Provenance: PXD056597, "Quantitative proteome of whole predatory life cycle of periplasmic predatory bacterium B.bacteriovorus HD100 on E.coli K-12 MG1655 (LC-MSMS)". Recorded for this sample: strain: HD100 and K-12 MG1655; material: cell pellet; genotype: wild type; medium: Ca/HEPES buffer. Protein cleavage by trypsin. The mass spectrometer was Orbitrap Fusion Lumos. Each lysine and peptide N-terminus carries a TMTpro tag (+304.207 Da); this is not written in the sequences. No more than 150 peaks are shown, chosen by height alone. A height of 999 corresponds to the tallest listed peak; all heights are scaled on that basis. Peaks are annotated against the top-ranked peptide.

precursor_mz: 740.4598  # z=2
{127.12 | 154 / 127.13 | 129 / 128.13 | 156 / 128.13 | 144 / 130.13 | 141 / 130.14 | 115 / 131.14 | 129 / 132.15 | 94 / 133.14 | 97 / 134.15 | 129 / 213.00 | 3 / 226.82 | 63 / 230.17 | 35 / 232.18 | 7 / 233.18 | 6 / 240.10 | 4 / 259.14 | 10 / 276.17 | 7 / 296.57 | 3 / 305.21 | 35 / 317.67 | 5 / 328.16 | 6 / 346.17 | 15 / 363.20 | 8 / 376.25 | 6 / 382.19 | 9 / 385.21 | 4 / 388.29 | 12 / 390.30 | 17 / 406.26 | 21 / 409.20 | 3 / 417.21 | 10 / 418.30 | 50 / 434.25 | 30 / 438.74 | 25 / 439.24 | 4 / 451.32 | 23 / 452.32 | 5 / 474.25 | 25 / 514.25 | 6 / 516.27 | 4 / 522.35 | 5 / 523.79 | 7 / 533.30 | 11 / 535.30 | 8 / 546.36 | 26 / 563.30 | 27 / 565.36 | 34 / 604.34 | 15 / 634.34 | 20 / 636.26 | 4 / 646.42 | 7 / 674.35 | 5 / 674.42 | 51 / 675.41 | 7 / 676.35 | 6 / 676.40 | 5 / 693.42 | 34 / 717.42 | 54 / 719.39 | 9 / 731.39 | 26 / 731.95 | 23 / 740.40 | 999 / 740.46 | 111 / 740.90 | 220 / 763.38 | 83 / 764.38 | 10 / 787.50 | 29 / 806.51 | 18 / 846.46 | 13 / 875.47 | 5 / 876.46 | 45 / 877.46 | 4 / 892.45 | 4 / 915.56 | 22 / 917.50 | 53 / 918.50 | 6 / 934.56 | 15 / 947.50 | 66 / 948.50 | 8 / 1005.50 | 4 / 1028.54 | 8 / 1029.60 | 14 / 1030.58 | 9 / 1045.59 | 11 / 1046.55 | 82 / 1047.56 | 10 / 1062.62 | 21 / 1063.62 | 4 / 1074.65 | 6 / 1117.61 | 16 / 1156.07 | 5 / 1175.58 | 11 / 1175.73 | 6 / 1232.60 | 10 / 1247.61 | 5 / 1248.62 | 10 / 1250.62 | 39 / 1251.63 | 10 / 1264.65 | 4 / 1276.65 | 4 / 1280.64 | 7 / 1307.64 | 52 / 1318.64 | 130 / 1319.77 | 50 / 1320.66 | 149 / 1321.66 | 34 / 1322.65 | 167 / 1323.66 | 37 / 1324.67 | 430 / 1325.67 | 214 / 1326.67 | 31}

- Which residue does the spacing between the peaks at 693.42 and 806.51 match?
  A residue mass of 113.08, that of leucine or isoleucine (L/I), matches the observed gap of 113.09.

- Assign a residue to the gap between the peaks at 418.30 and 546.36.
  Measured gap 128.06 versus residue mass 128.06: a match to glutamine (Q).

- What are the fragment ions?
  451.32 = y1 +K, 565.36 = y2 +N, 693.42 = y3 +Q, 806.51 = y4 +I, 934.56 = y5 +Q, 1062.62 = y6 +Q, 418.30 = b1 +I, 546.36 = b2 +Q, 674.42 = b3 +Q, 787.50 = b4 +I, 915.56 = b5 +Q, 1029.60 = b6 +N, 675.41 = y3-18, 1045.59 = y6-17, 390.30 = a1, 646.42 = a3, 731.95 = parent-17^2+, 740.46 = parent^2+, 305.21 = intact tag, 127.12 = tag reporter, 127.13 = tag reporter, 128.13 = tag reporter, 128.13 = tag reporter, 130.13 = tag reporter, 130.14 = tag reporter, 131.14 = tag reporter, 132.15 = tag reporter, 133.14 = tag reporter, 134.15 = tag reporter, 452.32 = y1 M+1, 1063.62 = y6 M+1

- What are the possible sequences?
  IQQIQNK (99%)
Probable co-eluting peptide: EEAELAVASTR (2+, m/z 740.40): 276.17 = y2, 363.20 = y3, 533.30 = y5, 563.30 = b2, 604.34 = y6, 634.34 = b3, 717.42 = y7, 763.38 = b4, 846.46 = y8, 876.46 = b5, 917.50 = y9, 947.50 = b6, 1046.55 = y10, 1117.61 = b8